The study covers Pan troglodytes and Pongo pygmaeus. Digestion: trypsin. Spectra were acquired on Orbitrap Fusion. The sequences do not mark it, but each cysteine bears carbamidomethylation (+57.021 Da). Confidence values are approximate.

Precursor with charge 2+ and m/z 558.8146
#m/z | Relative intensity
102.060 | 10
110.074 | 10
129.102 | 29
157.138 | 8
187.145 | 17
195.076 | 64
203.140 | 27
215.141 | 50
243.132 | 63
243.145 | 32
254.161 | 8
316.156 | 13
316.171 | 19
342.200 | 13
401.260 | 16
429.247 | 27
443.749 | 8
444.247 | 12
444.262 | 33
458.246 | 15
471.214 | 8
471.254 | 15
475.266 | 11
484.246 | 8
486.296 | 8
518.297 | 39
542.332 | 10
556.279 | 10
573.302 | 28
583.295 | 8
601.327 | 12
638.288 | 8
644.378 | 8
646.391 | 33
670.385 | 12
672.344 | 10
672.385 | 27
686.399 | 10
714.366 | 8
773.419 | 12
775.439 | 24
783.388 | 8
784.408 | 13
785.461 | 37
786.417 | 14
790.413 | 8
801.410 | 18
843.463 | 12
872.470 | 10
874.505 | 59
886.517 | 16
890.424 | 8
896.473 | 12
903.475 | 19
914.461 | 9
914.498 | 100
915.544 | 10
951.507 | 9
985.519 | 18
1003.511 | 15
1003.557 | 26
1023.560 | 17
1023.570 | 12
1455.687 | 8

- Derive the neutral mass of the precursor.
  (m/z − 1.00728) × 2 = 1115.615 Da.

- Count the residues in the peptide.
  It contains 10 residues.

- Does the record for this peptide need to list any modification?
  No modifications to list.

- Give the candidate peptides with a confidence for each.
  1. IEVEKPFAIA | very strong, 99%

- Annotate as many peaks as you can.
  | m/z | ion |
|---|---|
| 203.14 | y2 |
| 215.14 | a2 |
| 243.13 | b2 |
| 342.20 | b3 |
| 429.25 | y8-NH3 2+ |
| 444.26 | internal-KPFA |
| 471.25 | b4 |
| 518.30 | y5 |
| 646.39 | y6 |
| 775.44 | y7 |
| 843.46 | b7 |
| 874.51 | y8 |
| 896.47 | b8-H2O |
| 914.50 | b8 |
| 985.52 | y9-H2O |
| 1003.56 | y9 |

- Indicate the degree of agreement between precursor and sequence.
  Calculation gives m/z 558.8186, hence an error of -7.2 ppm.

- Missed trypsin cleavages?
  There are none.

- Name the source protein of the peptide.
  Peptidyl-prolyl cis-trans isomerase (PPIB, A0A6D2WXC6, Pan troglodytes), residues 205 to 214.

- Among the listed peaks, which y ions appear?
  y2, y5, y6, y7, y8 and y9.